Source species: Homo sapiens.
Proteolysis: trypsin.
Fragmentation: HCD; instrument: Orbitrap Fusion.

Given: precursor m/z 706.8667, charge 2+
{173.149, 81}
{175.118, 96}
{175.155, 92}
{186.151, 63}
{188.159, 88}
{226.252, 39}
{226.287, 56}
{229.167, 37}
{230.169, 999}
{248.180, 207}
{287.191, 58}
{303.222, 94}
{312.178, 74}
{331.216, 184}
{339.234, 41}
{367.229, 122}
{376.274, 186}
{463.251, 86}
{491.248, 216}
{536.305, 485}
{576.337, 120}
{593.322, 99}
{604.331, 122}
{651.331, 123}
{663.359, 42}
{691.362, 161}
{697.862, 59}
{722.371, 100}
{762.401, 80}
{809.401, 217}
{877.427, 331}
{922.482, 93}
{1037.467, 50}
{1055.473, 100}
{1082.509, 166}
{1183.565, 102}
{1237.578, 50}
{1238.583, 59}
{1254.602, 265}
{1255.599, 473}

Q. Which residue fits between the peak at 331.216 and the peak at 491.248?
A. The distance between the peaks is 160.032, which fits the residue mass of cysteine (C) with carbamidomethylation, 160.031.

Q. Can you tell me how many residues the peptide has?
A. Peptide length = 8 residues.

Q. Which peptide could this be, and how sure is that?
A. (+229.16)-TC(+57.02)LSADC(+57.02)K(+229.16)
Conf.: firm, 99%

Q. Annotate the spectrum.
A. 230.169 (cleaved tag), 303.222 (a1), 331.216 (b1), 376.274 (y1), 463.251 (a2), 491.248 (b2), 536.305 (y2), 576.337 (a3), 604.331 (b3), 651.331 (y3), 691.362 (b4), 697.862 (prec-18^2), 722.371 (y4), 762.401 (b5), 809.401 (y5), 877.427 (b6), 922.482 (y6), 1082.509 (y7)

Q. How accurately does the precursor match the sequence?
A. Compared with the calculated m/z (706.8675), the error amounts to -1.2 ppm.

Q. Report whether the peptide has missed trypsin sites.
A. It has none.

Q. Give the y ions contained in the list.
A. y1, y2, y3, y4, y5, y6 and y7.